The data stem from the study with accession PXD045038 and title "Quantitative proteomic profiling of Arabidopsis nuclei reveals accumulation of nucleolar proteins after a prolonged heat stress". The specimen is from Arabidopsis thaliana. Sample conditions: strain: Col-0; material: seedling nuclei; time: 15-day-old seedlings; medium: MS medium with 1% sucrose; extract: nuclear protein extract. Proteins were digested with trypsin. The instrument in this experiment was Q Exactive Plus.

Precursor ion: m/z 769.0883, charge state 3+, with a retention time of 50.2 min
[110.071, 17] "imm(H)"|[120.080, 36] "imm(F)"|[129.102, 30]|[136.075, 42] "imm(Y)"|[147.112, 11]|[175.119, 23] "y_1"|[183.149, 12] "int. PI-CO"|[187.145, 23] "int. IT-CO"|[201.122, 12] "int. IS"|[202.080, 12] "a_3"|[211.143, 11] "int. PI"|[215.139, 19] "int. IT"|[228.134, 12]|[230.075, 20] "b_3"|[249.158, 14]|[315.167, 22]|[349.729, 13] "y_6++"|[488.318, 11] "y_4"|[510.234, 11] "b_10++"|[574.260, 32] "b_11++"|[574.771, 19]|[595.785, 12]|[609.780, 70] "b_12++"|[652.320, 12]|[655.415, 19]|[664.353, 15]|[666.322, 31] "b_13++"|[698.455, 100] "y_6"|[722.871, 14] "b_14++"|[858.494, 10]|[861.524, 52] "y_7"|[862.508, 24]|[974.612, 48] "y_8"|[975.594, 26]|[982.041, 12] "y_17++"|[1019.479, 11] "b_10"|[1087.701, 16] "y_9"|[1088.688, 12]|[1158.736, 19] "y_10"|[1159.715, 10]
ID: GGDITFHGPHQAILYPIISLR - firm
Formula: C107H165N29O28
Monoisotopic mass: 2304.2379 Da
Intensity explained: 73%
Bond coverage: 10 of 20
Residues the ladder does not order: G1-D3, T5-H10, P16-I17, I18-L20